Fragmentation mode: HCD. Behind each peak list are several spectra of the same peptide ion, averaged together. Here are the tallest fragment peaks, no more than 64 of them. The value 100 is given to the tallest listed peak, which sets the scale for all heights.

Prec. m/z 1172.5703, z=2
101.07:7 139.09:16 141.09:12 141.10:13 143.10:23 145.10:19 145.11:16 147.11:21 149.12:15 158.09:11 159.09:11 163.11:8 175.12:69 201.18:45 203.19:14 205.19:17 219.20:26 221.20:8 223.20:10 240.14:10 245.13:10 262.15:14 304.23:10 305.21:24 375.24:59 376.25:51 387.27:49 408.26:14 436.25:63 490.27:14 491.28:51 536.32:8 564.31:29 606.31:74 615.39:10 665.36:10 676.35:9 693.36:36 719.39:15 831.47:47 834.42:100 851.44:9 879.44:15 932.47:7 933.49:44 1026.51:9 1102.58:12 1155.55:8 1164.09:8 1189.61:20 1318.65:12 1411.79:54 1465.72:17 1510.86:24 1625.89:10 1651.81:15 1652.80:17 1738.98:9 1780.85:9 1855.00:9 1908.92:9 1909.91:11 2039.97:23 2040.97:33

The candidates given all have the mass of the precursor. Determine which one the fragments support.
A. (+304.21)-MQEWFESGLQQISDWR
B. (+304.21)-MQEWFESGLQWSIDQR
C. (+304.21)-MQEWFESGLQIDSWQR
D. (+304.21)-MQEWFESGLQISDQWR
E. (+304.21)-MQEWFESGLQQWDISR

E; (+304.21)-MQEWFESGLQQWDISR. Matched b and y ions per candidate: 16 for A, 15 for B, 15 for C, 15 for D and 19 for E.

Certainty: 99%
Fragment annotation:
101.07 → imm. Q
158.09 → y1-NH3
159.09 → imm. W
175.12 → y1
245.13 → y2-NH3
262.15 → y2
305.21 → tag ion
375.24 → y3
408.26 → a1
436.25 → b1
490.27 → y4
536.32 → a2
564.31 → b2
665.36 → a3
676.35 → y5
693.36 → b3
851.44 → a4
879.44 → b4
932.47 → y7
1026.51 → b5
1102.58 → y9
1155.55 → b6
1189.61 → y10
1318.65 → y11
1465.72 → y12
1651.81 → y13
1652.80 → y13 13C
1780.85 → y14
1908.92 → y15
1909.91 → y15 13C